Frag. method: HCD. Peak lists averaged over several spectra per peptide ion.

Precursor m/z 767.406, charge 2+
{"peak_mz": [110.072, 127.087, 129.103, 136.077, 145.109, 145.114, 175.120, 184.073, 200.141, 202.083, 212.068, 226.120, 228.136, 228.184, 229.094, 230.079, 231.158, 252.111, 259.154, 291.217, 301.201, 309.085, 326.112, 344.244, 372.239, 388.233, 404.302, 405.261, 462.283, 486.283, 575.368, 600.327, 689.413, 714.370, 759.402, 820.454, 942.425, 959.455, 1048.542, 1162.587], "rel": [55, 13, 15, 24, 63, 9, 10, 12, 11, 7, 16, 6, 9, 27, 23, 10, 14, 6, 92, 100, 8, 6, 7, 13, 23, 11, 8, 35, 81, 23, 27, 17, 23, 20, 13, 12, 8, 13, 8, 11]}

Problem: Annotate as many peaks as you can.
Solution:
* 291.217 = y(1)
* 405.261 = y(2)
* 462.283 = y(3)
* 575.368 = y(4)
* 689.413 = y(5)
* 820.454 = y(6)
* 1048.542 = y(8)
* 1162.587 = y(9)
* 259.154 = b(1)
* 372.239 = b(2)
* 486.283 = b(3)
* 600.327 = b(4)
* 714.370 = b(5)
* 959.455 = b(7)
* 388.233 = y(2)-NH3
* 942.425 = b(7)-NH3
* 231.158 = a(1)
* 344.244 = a(2)
* 200.141 = int(IN-CO)
* 228.136 = int(IN)
* 229.094 = int(NN)
* 145.109 = cleaved tag

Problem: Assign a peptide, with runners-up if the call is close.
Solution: [iTRAQ4plex]-NINNNMNIGNK[iTRAQ4plex]
Posterior probability: 99%
Alternative assignments: none found